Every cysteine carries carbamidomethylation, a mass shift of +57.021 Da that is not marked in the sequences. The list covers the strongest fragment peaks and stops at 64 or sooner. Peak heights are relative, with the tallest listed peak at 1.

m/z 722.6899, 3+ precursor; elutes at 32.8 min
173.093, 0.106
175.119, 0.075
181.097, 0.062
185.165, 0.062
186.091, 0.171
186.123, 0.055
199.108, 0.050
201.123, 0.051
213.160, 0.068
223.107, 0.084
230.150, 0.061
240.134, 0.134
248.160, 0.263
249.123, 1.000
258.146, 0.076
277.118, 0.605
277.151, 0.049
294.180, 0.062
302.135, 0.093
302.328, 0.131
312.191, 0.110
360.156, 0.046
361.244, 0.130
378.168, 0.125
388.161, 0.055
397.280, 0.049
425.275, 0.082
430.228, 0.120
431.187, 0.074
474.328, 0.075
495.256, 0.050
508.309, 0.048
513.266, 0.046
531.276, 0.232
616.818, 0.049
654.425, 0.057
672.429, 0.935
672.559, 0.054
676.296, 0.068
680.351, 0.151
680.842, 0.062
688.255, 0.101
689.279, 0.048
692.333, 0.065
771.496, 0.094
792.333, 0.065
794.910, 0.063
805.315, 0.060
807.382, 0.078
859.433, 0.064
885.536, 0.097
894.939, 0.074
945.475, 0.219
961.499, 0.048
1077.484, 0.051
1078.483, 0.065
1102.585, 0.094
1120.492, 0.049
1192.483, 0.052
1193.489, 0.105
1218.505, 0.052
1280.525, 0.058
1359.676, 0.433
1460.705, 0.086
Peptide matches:
1. FETAEKTPCGCNVPTLITK - 99%
Mods: only the fixed ones | Calculated monoisotopic mass: 2165.0497 Da | Error: -0.8 ppm | Bond coverage: 12 of 18 | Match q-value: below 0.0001 | Observed mass: 2165.048 Da | Order not shown by the fragments: F1-E2, K6-T7, P8-C9, G10-C11, P14-T15, T18-K19
Peak identities:
- internal TA, 173.093
- internal TP-H2O, 181.097
- internal TP, 199.108
- y2-H2O, 230.150
- internal EK-H2O, 240.134
- y2, 248.160
- a2, 249.123
- internal EK, 258.146
- b2, 277.118
- internal PTL-H2O, 294.180
- internal ETA, 302.135
- internal PTL, 312.191
- b3-H2O, 360.156
- y3, 361.244
- b3, 378.168
- internal PTLI, 425.275
- internal TAEK, 430.228
- b4-H2O, 431.187
- y4, 474.328
- y6, 672.429
- internal PCGCNV, 688.255
- b12-H2O²⁺, 689.279
- y7, 771.496
- y14²⁺, 794.910
- b7, 807.382
- y15²⁺, 859.433
- y8, 885.536
- y17²⁺, 945.475
- y10, 1102.585
- y12, 1359.676

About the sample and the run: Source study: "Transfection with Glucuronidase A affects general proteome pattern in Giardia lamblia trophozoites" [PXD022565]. Sampled organism(s): Giardia duodenalis assemblage B. The sample: strain: WBC6; material: trophozoites; genotype: wild type (untransfected); medium: modified TYI-S-33. Digest: trypsin. Instrument and fragmentation method: Q Exactive HF, HCD.